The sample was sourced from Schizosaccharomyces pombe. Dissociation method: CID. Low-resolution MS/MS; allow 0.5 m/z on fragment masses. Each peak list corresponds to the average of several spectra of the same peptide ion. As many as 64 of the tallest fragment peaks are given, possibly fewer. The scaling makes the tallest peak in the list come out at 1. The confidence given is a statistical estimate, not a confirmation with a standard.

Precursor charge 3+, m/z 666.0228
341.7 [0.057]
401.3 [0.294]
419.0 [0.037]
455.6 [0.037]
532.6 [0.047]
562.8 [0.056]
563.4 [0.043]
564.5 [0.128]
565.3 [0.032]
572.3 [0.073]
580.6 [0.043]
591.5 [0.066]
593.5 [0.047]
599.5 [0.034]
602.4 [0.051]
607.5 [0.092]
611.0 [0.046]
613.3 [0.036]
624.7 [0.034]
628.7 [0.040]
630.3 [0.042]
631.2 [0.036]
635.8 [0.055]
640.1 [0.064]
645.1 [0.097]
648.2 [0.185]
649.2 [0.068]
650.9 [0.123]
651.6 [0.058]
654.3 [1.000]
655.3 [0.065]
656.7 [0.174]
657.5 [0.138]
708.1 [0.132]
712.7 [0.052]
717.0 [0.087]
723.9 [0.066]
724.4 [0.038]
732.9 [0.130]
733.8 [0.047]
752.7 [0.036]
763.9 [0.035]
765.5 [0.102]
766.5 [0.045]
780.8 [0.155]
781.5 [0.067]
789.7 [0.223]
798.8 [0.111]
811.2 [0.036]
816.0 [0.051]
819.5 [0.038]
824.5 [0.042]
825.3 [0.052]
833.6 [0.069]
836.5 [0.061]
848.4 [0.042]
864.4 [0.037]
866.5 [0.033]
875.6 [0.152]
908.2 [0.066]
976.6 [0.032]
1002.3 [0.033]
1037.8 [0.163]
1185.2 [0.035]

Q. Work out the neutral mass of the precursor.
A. By the relation M = (m/z − 1.00728) × 3, M is 1995.047 Da.

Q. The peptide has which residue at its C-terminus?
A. The residue is arginine (R).

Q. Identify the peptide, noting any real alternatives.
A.
  VFTAIFPIISAANSYPER: 99%

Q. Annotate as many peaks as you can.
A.
* 401.3 = y3
* 564.5 = y4
* 765.5 = y6
* 836.5 = y7
* 611.0 = y11^2+
* 732.9 = y13^2+
* 875.6 = y16^2+
* 532.6 = b5
* 717.0 = b14^2+
* 798.8 = b15^2+
* 819.5 = y7-NH3
* 607.5 = b12-H2O^2+
* 708.1 = b14-H2O^2+
* 789.7 = y14^2+ or b15-H2O^2+
* 766.5 = y6 iso1

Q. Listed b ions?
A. b5, b14 and b15.

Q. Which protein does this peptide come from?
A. Protein kinase domain-containing protein ppk32 (ppk32, Q9P7X5), residues 399 to 416.